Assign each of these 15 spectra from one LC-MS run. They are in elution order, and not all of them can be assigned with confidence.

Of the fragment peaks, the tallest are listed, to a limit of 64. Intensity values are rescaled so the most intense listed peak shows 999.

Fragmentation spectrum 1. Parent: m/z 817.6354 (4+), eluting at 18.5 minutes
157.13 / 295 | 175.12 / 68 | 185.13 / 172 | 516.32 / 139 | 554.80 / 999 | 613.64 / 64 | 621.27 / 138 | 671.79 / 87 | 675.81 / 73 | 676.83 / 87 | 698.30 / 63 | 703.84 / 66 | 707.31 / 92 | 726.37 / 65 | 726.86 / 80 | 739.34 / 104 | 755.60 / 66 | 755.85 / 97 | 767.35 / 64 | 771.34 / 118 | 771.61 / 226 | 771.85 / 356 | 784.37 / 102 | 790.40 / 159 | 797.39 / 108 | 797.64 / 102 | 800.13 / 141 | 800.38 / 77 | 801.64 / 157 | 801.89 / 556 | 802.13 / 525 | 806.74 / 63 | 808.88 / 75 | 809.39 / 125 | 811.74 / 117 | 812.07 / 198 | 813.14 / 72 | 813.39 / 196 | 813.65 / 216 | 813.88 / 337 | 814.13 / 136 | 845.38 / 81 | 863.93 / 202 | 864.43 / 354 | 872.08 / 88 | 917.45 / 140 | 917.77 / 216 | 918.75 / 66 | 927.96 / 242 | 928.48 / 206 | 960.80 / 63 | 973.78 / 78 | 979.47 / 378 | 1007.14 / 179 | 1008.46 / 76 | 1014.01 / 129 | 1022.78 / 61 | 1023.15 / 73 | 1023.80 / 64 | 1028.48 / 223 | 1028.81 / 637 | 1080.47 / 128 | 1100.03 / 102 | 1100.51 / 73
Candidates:
* ALMGEHQE[+14.0157]EGD[+14.0157]TSQFQVEDHRSPDEVLR 15%
* ALMGEHQEE[+14.0157]GD[+14.0157]TSQFQVEDHRSPDEVLR 15%
* ALMGEHQE[+14.0157]E[+14.0157]GDTSQFQVEDHRSPDEVLR 5%
The fragments leave the site open.
Fragment ions (top candidate): 554.80 y9++, 1028.81 y26+++ 13C, 864.43 y14++ 13C, 157.13 a2+, 927.96 y15++, 1028.48 y26+++, 863.93 y14++, 813.39 precursor-NH3++++, 185.13 b2+, 790.40 y13++, 516.32 y4+, 1080.47 b19++, 771.34 b14++, 707.31 b13++, 676.83 y11++, 813.14 precursor-H2O++++, 175.12 y1+, 726.37 y12++, 767.35 b7+, 698.30 b13-H2O++

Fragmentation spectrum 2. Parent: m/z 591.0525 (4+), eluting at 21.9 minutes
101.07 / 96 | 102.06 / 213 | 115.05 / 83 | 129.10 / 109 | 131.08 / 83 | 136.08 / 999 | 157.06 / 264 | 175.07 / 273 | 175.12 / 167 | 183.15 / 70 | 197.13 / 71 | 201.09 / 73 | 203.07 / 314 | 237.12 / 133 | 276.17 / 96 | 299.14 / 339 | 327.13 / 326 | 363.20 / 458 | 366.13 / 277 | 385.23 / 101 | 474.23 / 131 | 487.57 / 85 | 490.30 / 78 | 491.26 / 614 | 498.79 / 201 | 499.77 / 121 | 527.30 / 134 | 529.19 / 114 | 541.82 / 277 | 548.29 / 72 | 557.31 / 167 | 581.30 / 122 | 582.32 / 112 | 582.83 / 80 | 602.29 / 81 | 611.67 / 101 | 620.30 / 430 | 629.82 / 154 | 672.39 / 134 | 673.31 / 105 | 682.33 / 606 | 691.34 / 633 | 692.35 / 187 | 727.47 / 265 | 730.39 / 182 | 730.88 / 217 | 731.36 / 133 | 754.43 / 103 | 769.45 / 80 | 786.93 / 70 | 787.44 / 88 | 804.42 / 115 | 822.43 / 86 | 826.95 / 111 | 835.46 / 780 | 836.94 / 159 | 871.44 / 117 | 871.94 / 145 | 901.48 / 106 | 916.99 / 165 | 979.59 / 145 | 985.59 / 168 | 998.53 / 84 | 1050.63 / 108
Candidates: no confident match

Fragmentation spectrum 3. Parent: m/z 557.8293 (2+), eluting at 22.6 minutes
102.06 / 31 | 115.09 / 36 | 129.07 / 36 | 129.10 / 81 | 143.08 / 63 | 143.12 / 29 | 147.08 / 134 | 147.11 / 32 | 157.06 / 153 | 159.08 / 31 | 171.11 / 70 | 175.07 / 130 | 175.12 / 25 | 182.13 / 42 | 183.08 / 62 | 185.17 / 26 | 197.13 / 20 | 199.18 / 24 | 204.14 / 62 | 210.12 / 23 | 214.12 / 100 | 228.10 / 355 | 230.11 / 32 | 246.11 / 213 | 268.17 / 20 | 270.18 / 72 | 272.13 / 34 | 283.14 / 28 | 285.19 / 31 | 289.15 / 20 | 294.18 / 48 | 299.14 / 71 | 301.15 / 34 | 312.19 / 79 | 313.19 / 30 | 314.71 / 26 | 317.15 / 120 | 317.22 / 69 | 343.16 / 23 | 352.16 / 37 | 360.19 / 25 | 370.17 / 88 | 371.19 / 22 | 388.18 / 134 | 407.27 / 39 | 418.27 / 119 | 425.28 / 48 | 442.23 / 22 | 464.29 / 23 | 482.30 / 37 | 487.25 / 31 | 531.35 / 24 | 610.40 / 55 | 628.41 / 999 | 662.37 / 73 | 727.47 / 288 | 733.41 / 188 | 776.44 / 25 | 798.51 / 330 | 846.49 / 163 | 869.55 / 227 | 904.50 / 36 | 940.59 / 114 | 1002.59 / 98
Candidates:
* SSAAAVPLTLGK 99%
Monoisotopic mass: 1113.6394 Da
Intensity explained: 79%
Fragment ions: 628.41 y6+, 228.10 b3-H2O+, 798.51 y8+, 727.47 y7+, 869.55 y9+, 246.11 b3+, 157.06 b2-H2O+, 147.08 a2+, 388.18 b5+, 175.07 b2+, 317.15 b4+, 418.27 y4+, 940.59 y10+, 214.12 internal AAA, 370.17 b5-H2O+, 129.10 y1-H2O+, 312.19 internal PLT, 299.14 b4-H2O+, 171.11 internal AV, 317.22 y3+, 143.08 internal AA, 204.14 y2+, 610.40 y6-H2O+, 294.18 internal PLT-H2O, 425.28 internal PLTL, 482.30 internal PLTLG, 115.09 internal AA-CO, 301.15 internal SAAA, 230.11 internal SAA, 147.11 y1+, 159.08 internal SA, 487.25 b6+, 313.19 internal AAAV, 143.12 internal AV-CO, 314.71 y6++, 360.19 a5+, 531.35 y5+, 268.17 internal AVP, 289.15 a4+, 197.13 internal VP

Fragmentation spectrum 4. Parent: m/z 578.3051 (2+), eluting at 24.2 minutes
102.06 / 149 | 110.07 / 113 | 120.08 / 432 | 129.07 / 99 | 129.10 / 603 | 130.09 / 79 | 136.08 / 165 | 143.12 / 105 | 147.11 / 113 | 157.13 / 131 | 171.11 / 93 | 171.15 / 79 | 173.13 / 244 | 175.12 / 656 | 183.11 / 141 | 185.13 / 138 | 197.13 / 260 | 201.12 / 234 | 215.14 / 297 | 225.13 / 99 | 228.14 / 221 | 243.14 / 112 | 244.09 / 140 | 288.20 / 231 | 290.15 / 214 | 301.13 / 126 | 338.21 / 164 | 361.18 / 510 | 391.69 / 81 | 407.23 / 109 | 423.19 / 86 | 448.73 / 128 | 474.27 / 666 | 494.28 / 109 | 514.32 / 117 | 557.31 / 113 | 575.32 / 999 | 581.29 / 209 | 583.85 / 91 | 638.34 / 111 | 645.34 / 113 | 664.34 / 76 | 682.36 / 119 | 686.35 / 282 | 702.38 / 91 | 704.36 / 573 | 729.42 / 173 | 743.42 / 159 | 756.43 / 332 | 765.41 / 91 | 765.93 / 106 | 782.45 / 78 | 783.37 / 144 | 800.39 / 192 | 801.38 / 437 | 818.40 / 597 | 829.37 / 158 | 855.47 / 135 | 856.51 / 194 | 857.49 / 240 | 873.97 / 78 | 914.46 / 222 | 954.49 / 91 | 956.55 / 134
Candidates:
* [-18.0106]-ELLNETLADR 75%
Fragment ions: 575.32 y5+, 474.27 y4+, 175.12 y1+, 818.40 y7+, 704.36 y6+, 361.18 y3+, 801.38 y7-NH3+, 215.14 internal TL, 686.35 y6-H2O+, 197.13 a2+, 914.46 y8-NH3+, 228.14 internal LN, 290.15 y2+, 581.29 b5+, 800.39 y7-H2O+, 338.21 b3+, 102.06 Imm-E, 244.09 internal NE, 185.13 internal LA, 157.13 internal LA-CO, 557.31 y5-H2O+, 225.13 b2+, 664.34 b6-H2O+

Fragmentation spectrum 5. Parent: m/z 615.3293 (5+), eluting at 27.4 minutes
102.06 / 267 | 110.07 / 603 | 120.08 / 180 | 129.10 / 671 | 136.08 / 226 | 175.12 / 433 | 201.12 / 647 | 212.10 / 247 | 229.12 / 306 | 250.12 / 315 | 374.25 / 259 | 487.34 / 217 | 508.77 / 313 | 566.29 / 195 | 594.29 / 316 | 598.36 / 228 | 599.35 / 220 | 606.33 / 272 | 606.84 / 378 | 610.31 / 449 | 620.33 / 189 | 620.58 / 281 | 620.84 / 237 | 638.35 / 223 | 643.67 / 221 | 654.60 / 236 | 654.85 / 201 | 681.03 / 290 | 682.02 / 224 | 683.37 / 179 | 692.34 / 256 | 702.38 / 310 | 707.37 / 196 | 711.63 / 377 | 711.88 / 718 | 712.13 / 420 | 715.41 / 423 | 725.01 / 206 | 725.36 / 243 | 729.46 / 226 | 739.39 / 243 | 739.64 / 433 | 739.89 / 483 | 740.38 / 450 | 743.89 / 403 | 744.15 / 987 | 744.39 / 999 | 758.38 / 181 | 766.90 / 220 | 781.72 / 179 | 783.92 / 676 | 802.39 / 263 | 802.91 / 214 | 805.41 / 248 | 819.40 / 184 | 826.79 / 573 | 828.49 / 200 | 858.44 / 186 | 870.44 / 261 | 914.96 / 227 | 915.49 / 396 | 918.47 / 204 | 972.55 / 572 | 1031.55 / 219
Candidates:
* VEDLHPDLILVSHGH[+15.9949]GDHLGDAIEIAKR 20%
* VEDLHPDLILVSHGHGDH[+15.9949]LGDAIEIAKR 20%
The fragments leave the site open.
Fragment ions (top candidate): 201.12 a2+, 110.07 Imm-H, 972.55 y9+, 610.31 y17+++, 175.12 y1+, 594.29 b5+, 229.12 b2+, 681.03 y19+++, 102.06 Imm-E, 374.25 y3+, 598.36 y5-H2O+, 914.96 y17++, 729.46 y6+, 599.35 y5-NH3+, 487.34 y4+, 802.91 y15++, 566.29 a5+, 758.38 b21+++

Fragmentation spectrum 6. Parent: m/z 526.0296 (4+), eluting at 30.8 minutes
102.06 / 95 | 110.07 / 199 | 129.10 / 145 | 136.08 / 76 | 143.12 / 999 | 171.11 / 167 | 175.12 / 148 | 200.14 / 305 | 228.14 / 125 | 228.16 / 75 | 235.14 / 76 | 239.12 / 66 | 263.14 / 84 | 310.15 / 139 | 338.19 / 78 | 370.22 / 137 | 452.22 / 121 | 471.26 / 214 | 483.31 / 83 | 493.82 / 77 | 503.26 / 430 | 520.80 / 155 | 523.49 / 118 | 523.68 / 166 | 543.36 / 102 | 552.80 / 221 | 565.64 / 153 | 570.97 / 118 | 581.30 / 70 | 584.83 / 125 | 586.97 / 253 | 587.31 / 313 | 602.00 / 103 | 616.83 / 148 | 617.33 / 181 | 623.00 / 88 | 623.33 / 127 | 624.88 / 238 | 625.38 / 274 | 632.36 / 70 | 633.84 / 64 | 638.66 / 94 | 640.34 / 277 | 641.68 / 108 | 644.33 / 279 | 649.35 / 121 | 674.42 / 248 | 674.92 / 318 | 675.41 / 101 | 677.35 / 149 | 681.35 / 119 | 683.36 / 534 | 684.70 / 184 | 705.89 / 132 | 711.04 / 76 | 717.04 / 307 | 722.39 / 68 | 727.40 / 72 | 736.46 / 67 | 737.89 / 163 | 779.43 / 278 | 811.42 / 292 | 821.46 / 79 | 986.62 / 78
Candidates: unidentified

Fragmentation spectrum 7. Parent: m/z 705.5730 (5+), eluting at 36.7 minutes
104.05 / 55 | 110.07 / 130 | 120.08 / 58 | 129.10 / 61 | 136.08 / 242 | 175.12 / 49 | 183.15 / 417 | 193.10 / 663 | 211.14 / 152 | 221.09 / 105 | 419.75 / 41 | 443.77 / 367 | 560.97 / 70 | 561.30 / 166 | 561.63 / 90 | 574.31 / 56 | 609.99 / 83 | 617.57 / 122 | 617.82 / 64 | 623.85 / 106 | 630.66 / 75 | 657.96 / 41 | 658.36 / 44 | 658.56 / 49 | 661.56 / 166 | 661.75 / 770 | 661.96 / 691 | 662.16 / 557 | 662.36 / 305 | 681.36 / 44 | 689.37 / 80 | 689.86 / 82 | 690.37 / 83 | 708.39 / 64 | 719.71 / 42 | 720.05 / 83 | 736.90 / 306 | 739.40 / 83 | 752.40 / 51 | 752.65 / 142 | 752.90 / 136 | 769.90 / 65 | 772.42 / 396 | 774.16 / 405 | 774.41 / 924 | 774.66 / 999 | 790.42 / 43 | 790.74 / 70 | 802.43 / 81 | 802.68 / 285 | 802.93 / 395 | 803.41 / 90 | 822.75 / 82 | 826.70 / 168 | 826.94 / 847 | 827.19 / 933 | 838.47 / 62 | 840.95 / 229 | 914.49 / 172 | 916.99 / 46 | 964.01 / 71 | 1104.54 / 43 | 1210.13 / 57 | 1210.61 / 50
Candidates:
* GYPISGLDRVPPDVMVFHAGTALEDGR[+14.0157]VVTAGGR 30%
Fragment ions: 193.10 a2+, 772.42 y16++, 443.77 y9++, 736.90 y15++, 136.08 Imm-Y, 840.95 y17++, 914.49 y18++, 661.56 y32^5, 110.07 Imm-H, 221.09 b2+, 609.99 y18+++, 822.75 y24+++, 964.01 y19++, 560.97 y17+++, 617.82 b12-H2O++, 708.39 y14++, 120.08 Imm-F, 104.05 Imm-M, 175.12 y1+, 790.42 y23+++, 719.71 y21+++

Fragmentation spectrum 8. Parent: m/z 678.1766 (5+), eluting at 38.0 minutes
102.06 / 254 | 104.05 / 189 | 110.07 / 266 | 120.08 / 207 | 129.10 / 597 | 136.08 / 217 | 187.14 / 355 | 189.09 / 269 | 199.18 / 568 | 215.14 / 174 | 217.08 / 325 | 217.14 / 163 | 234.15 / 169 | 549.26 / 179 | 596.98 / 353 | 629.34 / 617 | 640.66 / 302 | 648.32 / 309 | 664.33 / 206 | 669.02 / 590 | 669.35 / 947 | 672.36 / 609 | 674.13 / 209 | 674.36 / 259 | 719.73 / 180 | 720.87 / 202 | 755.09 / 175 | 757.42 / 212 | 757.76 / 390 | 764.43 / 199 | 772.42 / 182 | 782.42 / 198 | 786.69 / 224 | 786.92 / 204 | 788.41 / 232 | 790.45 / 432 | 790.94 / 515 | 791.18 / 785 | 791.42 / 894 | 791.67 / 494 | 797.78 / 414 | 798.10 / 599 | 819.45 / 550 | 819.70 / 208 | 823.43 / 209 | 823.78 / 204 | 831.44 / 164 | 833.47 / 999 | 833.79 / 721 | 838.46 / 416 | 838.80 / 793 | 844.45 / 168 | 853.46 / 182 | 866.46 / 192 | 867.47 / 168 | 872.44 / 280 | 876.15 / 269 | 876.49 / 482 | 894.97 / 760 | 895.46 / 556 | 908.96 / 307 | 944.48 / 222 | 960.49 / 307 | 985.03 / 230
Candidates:
* LIERQNEITLAHNQALVGRVE[+14.0157]QVLVEGESK 20%
* LIERQNEITLAHNQALVGR[+14.0157]VEQVLVEGESK 15%
The fragments leave the site open.
Fragment ions (top candidate): 129.10 y1-H2O+, 199.18 a2+, 876.49 b23+++ 13C, 797.78 y22+++, 648.32 y6+, 876.15 b23+++, 110.07 Imm-H, 102.06 Imm-E, 985.03 y18++, 866.46 b15++, 719.73 b19+++, 549.26 y5+, 234.15 y2+

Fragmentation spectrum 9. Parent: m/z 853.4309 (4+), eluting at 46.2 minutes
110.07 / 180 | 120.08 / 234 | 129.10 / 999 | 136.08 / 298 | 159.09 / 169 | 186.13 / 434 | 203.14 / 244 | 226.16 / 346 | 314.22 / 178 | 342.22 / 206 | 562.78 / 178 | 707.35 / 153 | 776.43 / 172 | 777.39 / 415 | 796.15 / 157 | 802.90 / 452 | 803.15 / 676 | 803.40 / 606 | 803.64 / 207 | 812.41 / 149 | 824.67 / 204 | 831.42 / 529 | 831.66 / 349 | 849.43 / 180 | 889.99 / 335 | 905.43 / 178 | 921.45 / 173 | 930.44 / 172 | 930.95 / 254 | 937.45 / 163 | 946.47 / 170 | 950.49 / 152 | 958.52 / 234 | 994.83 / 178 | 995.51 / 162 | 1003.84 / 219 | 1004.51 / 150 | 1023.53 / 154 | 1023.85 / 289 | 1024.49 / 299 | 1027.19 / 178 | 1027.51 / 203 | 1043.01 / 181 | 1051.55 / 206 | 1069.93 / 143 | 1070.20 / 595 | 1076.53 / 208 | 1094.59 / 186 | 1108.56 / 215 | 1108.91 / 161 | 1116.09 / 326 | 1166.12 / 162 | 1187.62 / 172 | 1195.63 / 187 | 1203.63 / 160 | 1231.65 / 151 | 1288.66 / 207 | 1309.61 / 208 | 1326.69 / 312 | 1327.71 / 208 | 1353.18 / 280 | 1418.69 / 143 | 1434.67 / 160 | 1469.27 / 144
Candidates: unknown

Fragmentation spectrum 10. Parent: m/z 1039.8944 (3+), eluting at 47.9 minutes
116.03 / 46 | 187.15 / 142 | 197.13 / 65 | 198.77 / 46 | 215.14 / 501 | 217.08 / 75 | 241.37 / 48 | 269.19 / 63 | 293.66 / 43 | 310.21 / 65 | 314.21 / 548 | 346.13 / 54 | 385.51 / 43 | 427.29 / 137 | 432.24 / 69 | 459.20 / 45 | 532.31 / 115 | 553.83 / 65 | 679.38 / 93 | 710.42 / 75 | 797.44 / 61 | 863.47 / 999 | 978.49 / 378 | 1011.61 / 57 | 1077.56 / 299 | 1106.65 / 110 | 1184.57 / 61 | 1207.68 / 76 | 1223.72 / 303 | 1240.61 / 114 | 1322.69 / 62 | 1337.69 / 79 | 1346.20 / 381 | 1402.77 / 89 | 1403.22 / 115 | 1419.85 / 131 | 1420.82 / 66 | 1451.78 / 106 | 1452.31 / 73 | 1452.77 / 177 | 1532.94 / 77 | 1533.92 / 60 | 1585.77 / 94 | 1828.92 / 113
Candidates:
* TLVLPLVGREM[+15.9949]PVIAD[+14.0157]E[+14.0157]YVDPSFGTGAVK 10%
* TLVLPLVGRE[+14.0157]M[+15.9949]PVIAD[+14.0157]EYVDPSFGTGAVK 10%
* TLVLPLVGR[+14.0157]EM[+15.9949]PVIAD[+14.0157]EYVDPSFGTGAVK 5%
The fragments leave the site open.
Fragment ions (top candidate): 863.47 y9+, 314.21 b3+, 215.14 b2+, 1346.20 y25++, 978.49 y10+, 1077.56 y11+, 187.15 a2+, 427.29 b4+, 532.31 y6+, 1240.61 y12+, 679.38 y7+, 1337.69 y25-NH3++, 1207.68 b11-H2O+, 432.24 y9++, 197.13 b2-H2O+, 310.21 internal VLP

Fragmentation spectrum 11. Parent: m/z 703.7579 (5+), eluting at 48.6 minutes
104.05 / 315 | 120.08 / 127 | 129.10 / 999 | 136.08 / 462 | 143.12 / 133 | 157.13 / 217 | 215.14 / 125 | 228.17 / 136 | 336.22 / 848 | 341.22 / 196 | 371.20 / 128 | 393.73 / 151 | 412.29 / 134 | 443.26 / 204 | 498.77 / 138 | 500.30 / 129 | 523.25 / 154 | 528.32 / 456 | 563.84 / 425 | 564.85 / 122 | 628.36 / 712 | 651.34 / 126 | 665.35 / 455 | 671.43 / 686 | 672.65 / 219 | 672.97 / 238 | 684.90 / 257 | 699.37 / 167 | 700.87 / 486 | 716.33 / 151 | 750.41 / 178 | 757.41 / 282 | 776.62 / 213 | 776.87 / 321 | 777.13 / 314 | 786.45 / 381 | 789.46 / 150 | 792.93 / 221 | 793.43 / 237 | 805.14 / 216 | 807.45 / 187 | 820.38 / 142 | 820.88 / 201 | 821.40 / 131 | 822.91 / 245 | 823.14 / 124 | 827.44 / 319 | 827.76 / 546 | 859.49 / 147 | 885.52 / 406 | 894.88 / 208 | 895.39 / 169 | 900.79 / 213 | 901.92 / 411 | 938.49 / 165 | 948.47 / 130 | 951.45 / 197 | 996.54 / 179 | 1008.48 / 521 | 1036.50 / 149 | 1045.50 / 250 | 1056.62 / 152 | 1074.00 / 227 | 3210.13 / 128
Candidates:
* VKALPDGMGFNALTGEYVNMIEAGIVDPAKVTR and a potassium ion in place of a proton (+37.956 Da), position not fixed by the fragments 40%
Fragment ions: 336.22 y6++, 628.36 y12++, 671.43 y6+, 1008.48 b19++, 136.08 Imm-Y, 528.32 y10++, 563.84 y11++, 901.92 b17++, 885.52 y8+, 786.45 y7+, 104.05 Imm-M, 684.90 y13++, 1074.00 b20++, 443.26 y8++, 820.88 b16++ 13C, 951.45 b18++, 341.22 internal AGIV, 807.45 y15++, 750.41 y14++, 393.73 y7++, 820.38 b16++, 228.17 b2+, 412.29 b4+, 371.20 internal IEAG, 120.08 Imm-F, 215.14 internal LT

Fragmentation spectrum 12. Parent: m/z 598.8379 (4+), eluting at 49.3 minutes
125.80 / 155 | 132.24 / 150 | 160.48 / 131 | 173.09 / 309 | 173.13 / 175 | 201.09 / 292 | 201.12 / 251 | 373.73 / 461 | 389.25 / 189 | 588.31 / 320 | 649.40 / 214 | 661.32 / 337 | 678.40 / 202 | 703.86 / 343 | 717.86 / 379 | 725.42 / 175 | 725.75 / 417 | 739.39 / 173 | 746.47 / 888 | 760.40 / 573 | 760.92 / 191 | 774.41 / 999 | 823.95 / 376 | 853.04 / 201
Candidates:
* AEQLETGLKVVDLLVPFLKGGK, carrying a calcium ion in place of two protons (+37.947 Da) at an undetermined site 40%
Fragment ions: 774.41 b14++, 746.47 y7+, 373.73 y7++, 717.86 b13++, 823.95 b15++, 661.32 b12++, 173.09 a2+, 201.09 b2+, 649.40 y6+, 389.25 y4+

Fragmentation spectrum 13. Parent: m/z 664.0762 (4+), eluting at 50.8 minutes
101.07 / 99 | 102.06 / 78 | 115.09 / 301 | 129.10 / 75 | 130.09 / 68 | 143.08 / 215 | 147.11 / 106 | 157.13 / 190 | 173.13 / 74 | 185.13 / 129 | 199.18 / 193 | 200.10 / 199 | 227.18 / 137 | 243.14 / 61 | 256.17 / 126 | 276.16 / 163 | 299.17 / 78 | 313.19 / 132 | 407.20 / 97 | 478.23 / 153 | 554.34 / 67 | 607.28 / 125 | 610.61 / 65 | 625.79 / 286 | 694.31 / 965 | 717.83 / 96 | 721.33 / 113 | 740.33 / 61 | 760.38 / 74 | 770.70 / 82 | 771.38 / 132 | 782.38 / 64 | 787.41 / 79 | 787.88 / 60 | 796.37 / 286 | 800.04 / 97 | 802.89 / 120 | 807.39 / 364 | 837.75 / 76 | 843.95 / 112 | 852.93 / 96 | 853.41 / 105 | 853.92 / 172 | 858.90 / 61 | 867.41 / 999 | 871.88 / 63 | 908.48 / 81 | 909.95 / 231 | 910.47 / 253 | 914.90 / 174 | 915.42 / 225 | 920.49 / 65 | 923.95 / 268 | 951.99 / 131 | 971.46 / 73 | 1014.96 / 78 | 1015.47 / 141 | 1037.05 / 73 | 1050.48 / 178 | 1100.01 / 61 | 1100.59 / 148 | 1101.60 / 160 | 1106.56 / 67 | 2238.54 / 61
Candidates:
* AAIAQVASISANDPSIGELISEAMEK + a calcium ion in place of two protons (+37.947 Da) (site open) 90%
Fragment ions: 694.31 y6+, 807.39 y7+, 115.09 a2+, 143.08 b2+, 1050.48 y20++, 914.90 y17++, 276.16 y2+, 478.23 y4+, 313.19 internal IAQ, 256.17 b3+, 607.28 y5+, 147.11 y1+, 101.07 Imm-Q, 407.20 y3+, 299.17 internal AQV, 1014.96 y19++, 102.06 Imm-E, 129.10 y1-H2O+, 971.46 y18++, 130.09 y1-NH3+, 554.34 b6+, 1106.56 y10+, 920.49 y8+, 1100.01 y21++

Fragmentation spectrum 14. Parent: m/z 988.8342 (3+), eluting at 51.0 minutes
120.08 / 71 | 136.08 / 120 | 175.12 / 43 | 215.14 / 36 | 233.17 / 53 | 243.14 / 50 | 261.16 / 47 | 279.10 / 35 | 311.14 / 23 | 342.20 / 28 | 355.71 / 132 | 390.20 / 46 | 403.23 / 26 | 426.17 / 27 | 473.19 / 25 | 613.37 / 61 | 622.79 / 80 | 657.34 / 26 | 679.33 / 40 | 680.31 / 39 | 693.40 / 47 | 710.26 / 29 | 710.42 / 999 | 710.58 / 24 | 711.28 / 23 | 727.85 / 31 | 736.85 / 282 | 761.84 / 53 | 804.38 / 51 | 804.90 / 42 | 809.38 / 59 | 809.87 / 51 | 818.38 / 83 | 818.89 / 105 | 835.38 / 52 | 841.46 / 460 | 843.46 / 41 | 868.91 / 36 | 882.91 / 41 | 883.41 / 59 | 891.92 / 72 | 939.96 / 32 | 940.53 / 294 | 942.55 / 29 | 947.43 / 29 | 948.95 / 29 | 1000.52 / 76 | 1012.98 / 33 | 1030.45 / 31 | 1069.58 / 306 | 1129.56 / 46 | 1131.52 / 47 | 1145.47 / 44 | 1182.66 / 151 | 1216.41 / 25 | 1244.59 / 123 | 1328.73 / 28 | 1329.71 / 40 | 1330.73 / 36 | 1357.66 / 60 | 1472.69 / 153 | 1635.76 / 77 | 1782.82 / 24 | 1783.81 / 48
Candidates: unidentified

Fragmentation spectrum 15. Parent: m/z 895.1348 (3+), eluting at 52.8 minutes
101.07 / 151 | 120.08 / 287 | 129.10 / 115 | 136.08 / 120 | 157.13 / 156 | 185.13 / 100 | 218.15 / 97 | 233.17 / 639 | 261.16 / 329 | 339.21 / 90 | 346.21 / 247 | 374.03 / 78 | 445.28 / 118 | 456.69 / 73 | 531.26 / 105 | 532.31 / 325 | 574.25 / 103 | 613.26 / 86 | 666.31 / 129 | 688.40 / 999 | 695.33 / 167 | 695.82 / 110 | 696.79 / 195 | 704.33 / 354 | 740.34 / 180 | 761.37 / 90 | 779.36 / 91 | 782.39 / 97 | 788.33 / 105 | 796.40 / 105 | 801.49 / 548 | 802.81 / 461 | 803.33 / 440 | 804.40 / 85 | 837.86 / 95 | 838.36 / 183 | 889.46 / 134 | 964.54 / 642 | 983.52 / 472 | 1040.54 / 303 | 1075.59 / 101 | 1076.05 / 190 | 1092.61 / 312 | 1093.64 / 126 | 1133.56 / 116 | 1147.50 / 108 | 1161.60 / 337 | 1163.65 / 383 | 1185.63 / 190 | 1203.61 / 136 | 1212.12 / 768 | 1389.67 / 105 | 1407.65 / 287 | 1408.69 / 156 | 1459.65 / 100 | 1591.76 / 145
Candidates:
* IFTGNANPQLAEEIAQYLGVSVGAAK with a sodium ion in place of a proton (+21.982 Da) (unlocalised) 90%
Fragment ions: 688.40 y8+, 1212.12 y24++, 964.54 y10+, 233.17 a2+, 801.49 y9+, 983.52 y19++, 1163.65 y12+, 1161.60 y23++, 261.16 b2+, 532.31 y6+, 1092.61 y11+, 1040.54 y20++, 120.08 Imm-F, 1407.65 b13+, 346.21 y4+, 1076.05 y21++, 157.13 internal LA-CO, 101.07 Imm-Q, 1591.76 b15+, 1203.61 y24-NH3++, 889.46 precursor-NH3+++, 136.08 Imm-Y, 445.28 y5+, 129.10 y1-H2O+, 1075.59 y11-NH3+, 185.13 internal LA, 218.15 y2+, 339.21 internal PQL

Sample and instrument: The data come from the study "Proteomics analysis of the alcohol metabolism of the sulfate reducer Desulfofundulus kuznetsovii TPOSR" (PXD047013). Sample source (organism): Desulfofundulus sp. TPOSR. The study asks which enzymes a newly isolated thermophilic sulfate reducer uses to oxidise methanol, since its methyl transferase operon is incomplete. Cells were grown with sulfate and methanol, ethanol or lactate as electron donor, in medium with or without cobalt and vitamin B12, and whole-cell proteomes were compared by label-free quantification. Sample conditions: strain: TPOSR (DSM 110707); genome: GCF_011393055.1; material: cells; treatment: lactate (20 mM) as electron donor; time: mid-exponential phase. Protease used: trypsin. Instrument = Orbitrap Exploris 480; fragmentation = HCD.